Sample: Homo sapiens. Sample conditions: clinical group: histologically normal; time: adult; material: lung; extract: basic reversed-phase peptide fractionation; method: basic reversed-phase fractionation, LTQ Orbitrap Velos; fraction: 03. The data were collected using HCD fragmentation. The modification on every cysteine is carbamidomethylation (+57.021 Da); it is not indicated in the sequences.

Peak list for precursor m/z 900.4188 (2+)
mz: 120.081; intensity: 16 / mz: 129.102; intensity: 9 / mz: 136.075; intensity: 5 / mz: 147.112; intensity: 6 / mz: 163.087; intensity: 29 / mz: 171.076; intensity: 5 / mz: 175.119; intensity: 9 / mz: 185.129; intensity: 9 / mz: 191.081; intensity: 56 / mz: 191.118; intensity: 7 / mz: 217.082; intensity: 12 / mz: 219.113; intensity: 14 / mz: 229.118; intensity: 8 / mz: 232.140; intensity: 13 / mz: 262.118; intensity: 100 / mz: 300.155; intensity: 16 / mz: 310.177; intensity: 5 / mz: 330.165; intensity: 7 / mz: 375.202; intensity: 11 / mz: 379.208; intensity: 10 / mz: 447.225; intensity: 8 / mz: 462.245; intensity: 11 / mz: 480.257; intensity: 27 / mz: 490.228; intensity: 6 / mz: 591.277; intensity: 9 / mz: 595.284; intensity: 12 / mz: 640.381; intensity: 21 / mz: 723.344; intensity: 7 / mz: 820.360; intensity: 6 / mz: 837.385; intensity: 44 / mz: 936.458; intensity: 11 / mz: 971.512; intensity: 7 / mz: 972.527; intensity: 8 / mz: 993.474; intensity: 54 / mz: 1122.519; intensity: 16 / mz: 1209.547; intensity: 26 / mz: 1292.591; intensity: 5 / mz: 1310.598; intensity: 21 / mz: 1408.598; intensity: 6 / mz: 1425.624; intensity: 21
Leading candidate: (+43.01)-FALDTSEGVNQDTFGR
Match probability: 0.99
Theoretical neutral mass: 1798.8122 Da | Precursor mass error: +6.0 ppm | Explained intensity: 86% | Backbone bonds with an ion: 15 of 15 | Source protein: Collagen alpha-3(VI) chain (COL6A3, P12111) | Protein's organism: Homo sapiens
Peaks accounted for:
mz: 120.081; intensity: 16; annotation: immonium F / mz: 129.102; intensity: 9; annotation: none / mz: 136.075; intensity: 5; annotation: none / mz: 147.112; intensity: 6; annotation: none / mz: 163.087; intensity: 29; annotation: a1+ / mz: 171.076; intensity: 5; annotation: none / mz: 175.119; intensity: 9; annotation: y1+ / mz: 185.129; intensity: 9; annotation: internal-AL / mz: 191.081; intensity: 56; annotation: b1+ / mz: 191.118; intensity: 7; annotation: none / mz: 217.082; intensity: 12; annotation: internal-DT / mz: 219.113; intensity: 14; annotation: none / mz: 229.118; intensity: 8; annotation: internal-LD / mz: 232.140; intensity: 13; annotation: y2+ / mz: 262.118; intensity: 100; annotation: b2+ / mz: 300.155; intensity: 16; annotation: internal-ALD / mz: 310.177; intensity: 5; annotation: none / mz: 330.165; intensity: 7; annotation: internal-LDT / mz: 375.202; intensity: 11; annotation: b3+ / mz: 379.208; intensity: 10; annotation: y3+ / mz: 447.225; intensity: 8; annotation: none / mz: 462.245; intensity: 11; annotation: y4-H2O+ / mz: 480.257; intensity: 27; annotation: y4+ / mz: 490.228; intensity: 6; annotation: b4+ / mz: 591.277; intensity: 9; annotation: b5+ / mz: 595.284; intensity: 12; annotation: y5+ / mz: 640.381; intensity: 21; annotation: none / mz: 723.344; intensity: 7; annotation: y6+ / mz: 820.360; intensity: 6; annotation: y7-NH3+ / mz: 837.385; intensity: 44; annotation: y7+ / mz: 936.458; intensity: 11; annotation: y8+ / mz: 971.512; intensity: 7; annotation: none / mz: 972.527; intensity: 8; annotation: none / mz: 993.474; intensity: 54; annotation: y9+ / mz: 1122.519; intensity: 16; annotation: y10+ / mz: 1209.547; intensity: 26; annotation: y11+ / mz: 1292.591; intensity: 5; annotation: y12-H2O+ / mz: 1310.598; intensity: 21; annotation: y12+ / mz: 1408.598; intensity: 6; annotation: y13-NH3+ / mz: 1425.624; intensity: 21; annotation: y13+